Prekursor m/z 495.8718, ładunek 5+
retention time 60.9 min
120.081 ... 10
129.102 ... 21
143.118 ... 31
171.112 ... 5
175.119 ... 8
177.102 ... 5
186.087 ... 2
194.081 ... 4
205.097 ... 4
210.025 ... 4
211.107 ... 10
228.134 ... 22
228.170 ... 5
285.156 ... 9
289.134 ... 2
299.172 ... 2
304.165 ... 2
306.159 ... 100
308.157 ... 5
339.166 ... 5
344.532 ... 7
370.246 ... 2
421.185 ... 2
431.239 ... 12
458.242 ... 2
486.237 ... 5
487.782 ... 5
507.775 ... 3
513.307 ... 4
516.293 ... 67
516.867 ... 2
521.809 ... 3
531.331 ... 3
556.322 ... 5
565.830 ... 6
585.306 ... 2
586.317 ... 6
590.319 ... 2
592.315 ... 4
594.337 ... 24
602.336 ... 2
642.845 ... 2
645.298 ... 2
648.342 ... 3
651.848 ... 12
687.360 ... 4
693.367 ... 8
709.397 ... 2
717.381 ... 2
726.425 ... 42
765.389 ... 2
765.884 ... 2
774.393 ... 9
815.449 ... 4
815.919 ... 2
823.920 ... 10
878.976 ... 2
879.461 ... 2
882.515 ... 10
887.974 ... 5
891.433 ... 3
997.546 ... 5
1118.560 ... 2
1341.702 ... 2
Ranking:
#1 VQGLGFVKVNMDGVGIGRKVDMR (confident, 99%)
Modifications: none | Formula: C107H183N33O30S2 | Monoisotopic mass: 2474.3250 Da
Fragment ions: 120.081 is imm. F, 143.118 is int. GL-CO, 171.112 is int. GL, 175.119 is y1, 177.102 is int. GF-CO, 186.087 is int. QG, 205.097 is int. GF, 211.107 is b2-NH3, 228.134 is b2, 228.170 is int. VK, 285.156 is b3, 289.134 is y2-NH3, 299.172 is int. QGL, 304.165 is int. GFV, 306.159 is y2, 344.532 is y9+++, 421.185 is y3, 431.239 is y7++, 487.782 is y8++, 507.775 is y9-NH3++, 516.293 is y9++, 521.809 is b10++, 565.830 is y10++, 585.306 is b6-NH3, 592.315 is y16+++, 594.337 is y11++, 602.336 is b6, 642.845 is y12-H2O++, 648.342 is y5, 651.848 is y12++, 693.367 is y19+++, 717.381 is y13++, 765.389 is y14-H2O++, 765.884 is y14-NH3++, 774.393 is y14++, 823.920 is y15++, 878.976 is y16-H2O++, 879.461 is y16-NH3++, 887.974 is y16++

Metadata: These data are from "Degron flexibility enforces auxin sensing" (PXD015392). Sample species: Arabidopsis thaliana. In vitro ubiquitylation reactions stopped with urea, reduced and alkylated (or not), trypsin digested, desalted; C18 nano-LC 120 min gradient on Q Exactive Plus, Top10 DDA HCD; GG/LRGG remnant search. For digestion, trypsin was used. What were the spectra measured on? Q Exactive Plus.